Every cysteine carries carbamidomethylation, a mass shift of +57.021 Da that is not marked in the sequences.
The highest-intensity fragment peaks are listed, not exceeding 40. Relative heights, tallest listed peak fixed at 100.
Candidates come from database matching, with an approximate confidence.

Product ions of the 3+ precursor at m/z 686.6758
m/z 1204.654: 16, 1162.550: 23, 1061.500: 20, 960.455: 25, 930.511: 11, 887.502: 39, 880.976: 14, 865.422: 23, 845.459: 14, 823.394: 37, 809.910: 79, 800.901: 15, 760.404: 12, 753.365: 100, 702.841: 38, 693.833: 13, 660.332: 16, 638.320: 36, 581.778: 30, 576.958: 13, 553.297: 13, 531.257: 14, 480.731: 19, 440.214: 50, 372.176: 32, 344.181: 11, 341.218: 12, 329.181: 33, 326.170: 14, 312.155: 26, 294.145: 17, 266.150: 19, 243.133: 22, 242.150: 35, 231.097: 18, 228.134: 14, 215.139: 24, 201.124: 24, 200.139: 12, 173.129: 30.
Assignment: (pyro)-QSLQLTEITTHYEEVQR (confidence 0.99)
Modifications: cyclisation to pyroglutamate on the N-terminus
Precursor mass error: -0.5 ppm
Matched intensity: 84%
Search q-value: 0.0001
Species: Psylliodes chrysocephalus
Observed mass: 2057.006 Da
Order not shown by the fragments: Q1-L3, E14-R17
Interpreted peaks:
173.129 internal-SL-CO
200.139 internal-VQ-CO
201.124 internal-SL
215.139 internal-LT
228.134 internal-VQ
231.097 internal-TE
242.150 internal-LQ
243.133 internal-EI
266.150 y(4)++
294.145 b(3)-H2O
312.155 b(3)
326.170 internal-LTE-H2O
329.181 internal-SLQ
344.181 internal-LTE
440.214 b(4)
480.731 y(7)++
531.257 y(8)++
553.297 b(5)
581.778 y(9)++
638.320 y(10)++
660.332 y(5)
693.833 y(11)-H2O++
702.841 y(11)++
753.365 y(12)++
800.901 y(13)-H2O++
809.910 y(13)++
823.394 y(6)
865.422 y(14)-NH3++
960.455 y(7)
1061.500 y(8)
1162.550 y(9)

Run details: The sample material stems from Psylliodes chrysocephalus. Peptides were produced with trypsin as the protease. Acquisition details: instrument Q Exactive, fragmentation HCD.